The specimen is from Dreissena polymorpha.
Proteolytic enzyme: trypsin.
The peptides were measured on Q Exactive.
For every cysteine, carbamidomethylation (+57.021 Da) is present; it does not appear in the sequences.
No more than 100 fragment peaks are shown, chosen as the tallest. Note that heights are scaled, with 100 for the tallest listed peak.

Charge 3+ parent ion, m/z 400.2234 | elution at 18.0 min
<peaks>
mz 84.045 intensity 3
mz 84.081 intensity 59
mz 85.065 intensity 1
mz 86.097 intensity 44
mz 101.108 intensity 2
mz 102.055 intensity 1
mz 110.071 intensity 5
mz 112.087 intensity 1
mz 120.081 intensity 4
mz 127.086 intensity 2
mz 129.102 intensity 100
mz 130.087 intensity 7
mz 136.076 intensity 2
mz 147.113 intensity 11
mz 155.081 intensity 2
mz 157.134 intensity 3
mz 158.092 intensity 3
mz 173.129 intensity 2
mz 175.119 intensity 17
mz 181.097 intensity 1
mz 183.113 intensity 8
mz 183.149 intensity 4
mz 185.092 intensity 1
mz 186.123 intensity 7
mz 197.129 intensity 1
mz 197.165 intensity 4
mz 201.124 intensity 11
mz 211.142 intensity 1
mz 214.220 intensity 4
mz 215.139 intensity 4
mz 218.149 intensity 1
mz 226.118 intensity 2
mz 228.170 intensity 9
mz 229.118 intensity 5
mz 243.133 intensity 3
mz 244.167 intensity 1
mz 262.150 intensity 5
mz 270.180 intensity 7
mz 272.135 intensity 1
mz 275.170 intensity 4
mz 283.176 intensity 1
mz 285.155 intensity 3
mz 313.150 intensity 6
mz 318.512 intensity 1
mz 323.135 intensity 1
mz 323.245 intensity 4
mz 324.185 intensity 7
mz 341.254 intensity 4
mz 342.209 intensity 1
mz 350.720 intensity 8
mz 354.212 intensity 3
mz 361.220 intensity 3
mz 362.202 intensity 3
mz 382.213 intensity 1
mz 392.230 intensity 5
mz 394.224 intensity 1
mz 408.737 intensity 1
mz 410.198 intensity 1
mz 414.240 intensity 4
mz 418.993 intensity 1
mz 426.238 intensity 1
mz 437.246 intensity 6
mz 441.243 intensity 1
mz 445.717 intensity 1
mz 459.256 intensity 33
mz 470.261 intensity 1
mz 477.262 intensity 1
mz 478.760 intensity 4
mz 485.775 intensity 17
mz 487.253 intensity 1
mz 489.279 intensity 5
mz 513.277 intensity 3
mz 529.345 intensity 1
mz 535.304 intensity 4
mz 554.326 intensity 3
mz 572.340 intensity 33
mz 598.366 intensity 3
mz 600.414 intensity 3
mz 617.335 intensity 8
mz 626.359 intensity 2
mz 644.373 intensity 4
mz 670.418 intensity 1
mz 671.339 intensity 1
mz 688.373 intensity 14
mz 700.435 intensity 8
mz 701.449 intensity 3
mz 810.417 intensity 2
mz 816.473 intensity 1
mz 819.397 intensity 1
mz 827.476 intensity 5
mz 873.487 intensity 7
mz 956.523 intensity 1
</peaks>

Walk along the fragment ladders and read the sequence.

The precursor ion at m/z 400.2234 carries charge 3+, so its neutral mass is 1197.648 Da.

Stepping through the y ions from the C-terminus, beginning from water plus a proton (19.018):
y1 175.119: +156.101 = R
y2 262.150: +87.031 = S
y3 361.220: +99.070 = V
y4 489.279: +128.059 = Q
y5 617.335: +128.056 = Q
y6 688.373: +71.038 = A
y7 816.473: +128.100 = K
y8 873.487: +57.014 = G
Step from the last y ion to MH+: 325.17 = a stretch that the mass alone does not identify

Together the steps give <gap 325.17>GKAQQVSR, with each open stretch written as its mass.

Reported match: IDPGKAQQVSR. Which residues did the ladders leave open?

325.17: IDP, 325.164 by calculation
Calculated mass 1197.647 Da; observed 1197.648 Da.

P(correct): 99%
Peak annotations: 175.12 y1, 262.15 y2, 361.22 y3, 489.28 y4, 617.34 y5, 688.37 y6, 816.47 y7, 408.74 y7^2, 873.49 y8, 437.25 y8^2, 485.78 y9^2, 324.19 y9^3, 229.12 b2, 158.09 y1-17, 671.34 y6-17, 477.26 y9-17^2, 201.12 a2, 394.22 precursor-18^3, 283.18 int. PGK, 354.21 int. PGKA, 84.05 imm(Q-17), 84.08 imm(K-17), 86.10 imm(L/I), 101.11 imm(K), 112.09 imm(R-17)
Probably co-isolated: VKLPSGAK (2+, m/z 400.26): 147.11 y1, 218.15 y2, 228.17 b2, 275.17 y3, 341.25 b3, 362.20 y4, 459.26 y5, 572.34 y6, 700.44 y7